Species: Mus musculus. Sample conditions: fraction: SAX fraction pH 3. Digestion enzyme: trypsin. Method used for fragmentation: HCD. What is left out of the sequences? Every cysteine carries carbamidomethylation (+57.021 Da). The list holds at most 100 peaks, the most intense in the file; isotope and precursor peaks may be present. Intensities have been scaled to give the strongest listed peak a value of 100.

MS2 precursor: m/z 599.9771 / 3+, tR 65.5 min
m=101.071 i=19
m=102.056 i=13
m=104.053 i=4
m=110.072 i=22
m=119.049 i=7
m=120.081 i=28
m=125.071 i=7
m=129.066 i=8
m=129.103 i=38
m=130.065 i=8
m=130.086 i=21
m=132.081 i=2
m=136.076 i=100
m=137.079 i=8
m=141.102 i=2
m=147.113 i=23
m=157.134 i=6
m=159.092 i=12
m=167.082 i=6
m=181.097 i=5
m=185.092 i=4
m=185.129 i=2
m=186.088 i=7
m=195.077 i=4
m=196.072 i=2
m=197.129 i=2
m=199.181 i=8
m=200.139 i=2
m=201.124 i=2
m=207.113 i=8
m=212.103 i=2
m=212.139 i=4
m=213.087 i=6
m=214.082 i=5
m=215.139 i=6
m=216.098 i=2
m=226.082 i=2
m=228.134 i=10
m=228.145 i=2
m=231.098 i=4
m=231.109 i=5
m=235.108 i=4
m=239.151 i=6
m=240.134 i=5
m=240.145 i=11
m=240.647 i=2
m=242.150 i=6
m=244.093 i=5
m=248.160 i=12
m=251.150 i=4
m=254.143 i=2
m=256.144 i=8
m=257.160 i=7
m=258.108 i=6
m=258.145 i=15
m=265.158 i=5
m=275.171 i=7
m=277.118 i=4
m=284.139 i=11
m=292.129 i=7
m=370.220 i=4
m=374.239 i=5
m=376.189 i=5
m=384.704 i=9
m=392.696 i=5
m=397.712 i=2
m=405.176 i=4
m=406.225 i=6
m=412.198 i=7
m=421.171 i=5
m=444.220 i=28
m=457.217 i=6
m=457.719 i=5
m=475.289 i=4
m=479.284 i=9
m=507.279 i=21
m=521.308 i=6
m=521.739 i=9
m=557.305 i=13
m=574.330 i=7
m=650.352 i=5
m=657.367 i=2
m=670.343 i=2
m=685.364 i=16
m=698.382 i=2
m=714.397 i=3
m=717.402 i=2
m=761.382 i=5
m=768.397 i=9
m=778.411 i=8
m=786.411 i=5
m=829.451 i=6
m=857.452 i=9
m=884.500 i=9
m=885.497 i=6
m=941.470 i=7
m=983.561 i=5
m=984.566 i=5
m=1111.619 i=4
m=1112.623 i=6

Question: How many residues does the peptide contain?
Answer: The peptide is 15 residues long.

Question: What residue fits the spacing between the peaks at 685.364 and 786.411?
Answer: The step is 101.047; threonine (T) has residue mass 101.048 and matches it.

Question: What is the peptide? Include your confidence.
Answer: {"ARTDLQTAYQEFVQK": "99%"}

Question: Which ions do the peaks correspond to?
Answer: {"101.071": "imm(Q)", "102.056": "imm(E)", "120.081": "imm(F)", "129.103": "y(1)-H2O", "130.086": "y(1)-NH3", "136.076": "imm(Y)", "137.079": "imm(Y) isotope", "147.113": "y(1)", "228.145": "b(2)", "257.160": "y(2)-H2O", "258.145": "y(2)-NH3", "275.171": "y(2)", "374.239": "y(3)", "376.189": "int(EFV)", "384.704": "b(7)-H2O++", "405.176": "int(QEF)", "421.171": "int(YQE)", "444.220": "b(4)", "521.308": "y(4)", "557.305": "b(5)", "650.352": "y(5)", "657.367": "a(6)", "685.364": "b(6)", "761.382": "y(6)-NH3", "768.397": "b(7)-H2O", "778.411": "y(6)", "786.411": "b(7)", "829.451": "a(8)", "857.452": "b(8)", "941.470": "y(7)"}